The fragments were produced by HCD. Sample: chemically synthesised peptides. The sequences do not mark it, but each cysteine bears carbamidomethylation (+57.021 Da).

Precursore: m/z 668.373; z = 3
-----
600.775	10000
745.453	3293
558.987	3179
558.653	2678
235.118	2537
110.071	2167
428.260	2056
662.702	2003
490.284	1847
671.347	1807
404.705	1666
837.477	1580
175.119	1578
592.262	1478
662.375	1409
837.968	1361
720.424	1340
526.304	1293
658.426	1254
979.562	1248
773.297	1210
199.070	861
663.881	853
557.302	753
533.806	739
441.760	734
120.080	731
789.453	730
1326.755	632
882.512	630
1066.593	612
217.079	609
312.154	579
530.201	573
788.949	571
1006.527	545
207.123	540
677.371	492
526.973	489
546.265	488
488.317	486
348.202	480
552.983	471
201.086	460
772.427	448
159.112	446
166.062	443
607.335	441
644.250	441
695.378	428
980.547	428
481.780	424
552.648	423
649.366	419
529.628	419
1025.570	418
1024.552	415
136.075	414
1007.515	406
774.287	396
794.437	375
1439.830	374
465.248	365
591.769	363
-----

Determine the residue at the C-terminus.
The residue is arginine (R).

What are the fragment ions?
175.12 = y1, 488.32 = y4, 658.43 = y6, 745.45 = y7, 882.51 = y8, 441.76 = y8++, 979.56 = y9, 490.28 = y9++, 1066.59 = y10, 533.81 = y10++, 607.34 = y11++, 1326.76 = y12, 663.88 = y12++, 1439.83 = y13, 720.42 = y13++, 788.95 = y14++, 837.48 = y15++, 558.65 = y15+++, 217.08 = b2, 677.37 = b6, 1024.55 = b9, 481.78 = y9-NH3++, 199.07 = b2-H2O, 312.15 = b3-H2O, 546.27 = b5-H2O, 772.43 = b7-H2O, 1006.53 = b9-H2O, 649.37 = a6, 662.38 = precursor-H2O+++, 662.70 = precursor-NH3+++, 207.12 = int. PH-CO, 235.12 = int. PH, 348.20 = int. LPH, 110.07 = imm H, 120.08 = imm F, 558.99 = y15+++ isotope, 789.45 = y14++ isotope

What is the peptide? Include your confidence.
1. ESLPHLLFSPHSGLSLLR | high, 99%